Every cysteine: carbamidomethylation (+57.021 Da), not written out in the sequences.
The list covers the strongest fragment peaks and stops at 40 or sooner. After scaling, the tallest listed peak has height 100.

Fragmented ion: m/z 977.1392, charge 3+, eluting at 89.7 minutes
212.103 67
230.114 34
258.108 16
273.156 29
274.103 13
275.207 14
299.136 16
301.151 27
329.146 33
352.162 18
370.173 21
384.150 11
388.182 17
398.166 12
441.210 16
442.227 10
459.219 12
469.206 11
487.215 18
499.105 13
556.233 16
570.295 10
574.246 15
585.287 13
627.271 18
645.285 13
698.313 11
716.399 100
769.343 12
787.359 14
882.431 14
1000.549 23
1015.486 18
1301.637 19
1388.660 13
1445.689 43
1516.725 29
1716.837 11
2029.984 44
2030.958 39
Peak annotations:
275.207  y2
716.399  y6
1000.549  y9
1301.637  y12
1388.660  y13
1445.689  y14
1516.725  y15
1716.837  y17
2029.984  y20
1015.486  y20++
230.114  b3
301.151  b4
388.182  b5
459.219  b6
574.246  b7
645.285  b8
787.359  b10
212.103  b3-H2O
370.173  b5-H2O
441.210  b6-H2O
556.233  b7-H2O
627.271  b8-H2O
698.313  b9-H2O
769.343  b10-H2O
882.431  b11-H2O
273.156  a4
258.108  internal ADA
274.103  internal SAD
329.146  internal ADAA
585.287  internal PSESLA
Best match: ATGASADAAALPSESLAGSGEDNGLPNTEKK, probability 99%
Matched intensity: 82%; Cleavages seen: 16 of 30; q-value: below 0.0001; From protein: Uncharacterized protein (LtaPh_0807300, A0A640KB24); Protein's organism: Leishmania tarentolae; Measured neutral mass: 2928.396 Da

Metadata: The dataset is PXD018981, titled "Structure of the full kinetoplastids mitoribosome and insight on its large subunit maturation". Species in the dataset: Leishmania tarentolae and Trypanosoma cruzi cruzi. The proteins had been digested by trypsin. The experiment used Q Exactive as its mass spectrometer.